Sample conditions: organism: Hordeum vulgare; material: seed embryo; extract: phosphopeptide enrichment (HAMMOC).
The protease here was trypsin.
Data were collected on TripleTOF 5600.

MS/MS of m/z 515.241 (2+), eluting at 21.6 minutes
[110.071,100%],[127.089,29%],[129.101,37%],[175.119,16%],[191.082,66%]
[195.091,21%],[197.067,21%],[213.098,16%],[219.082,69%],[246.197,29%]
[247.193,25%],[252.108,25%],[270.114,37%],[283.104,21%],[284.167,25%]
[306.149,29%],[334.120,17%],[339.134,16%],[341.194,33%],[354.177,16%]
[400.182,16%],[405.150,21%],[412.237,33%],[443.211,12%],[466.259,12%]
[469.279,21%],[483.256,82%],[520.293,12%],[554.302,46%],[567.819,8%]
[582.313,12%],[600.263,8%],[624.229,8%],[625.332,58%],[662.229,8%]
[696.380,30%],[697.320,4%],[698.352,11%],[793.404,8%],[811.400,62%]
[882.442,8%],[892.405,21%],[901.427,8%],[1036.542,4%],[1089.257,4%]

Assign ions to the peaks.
[(110.071, "imm. H"), (219.082, "b2"), (191.082, "a2"), (811.400, "y9"), (625.332, "y7"), (554.302, "y6"), (129.101, "y1-H2O"), (341.194, "y3"), (412.237, "y4"), (696.380, "y8"), (284.167, "y2"), (405.150, "b4"), (793.404, "y9-H2O"), (882.442, "y10")]

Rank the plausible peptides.
M[+15.9949]ADAAAAAGHK (firm)

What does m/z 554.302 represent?
m/z 554.302 is identified as y6, representing the last 6 residues (AAAGHK), charge 1+.

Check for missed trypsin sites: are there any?
There are none.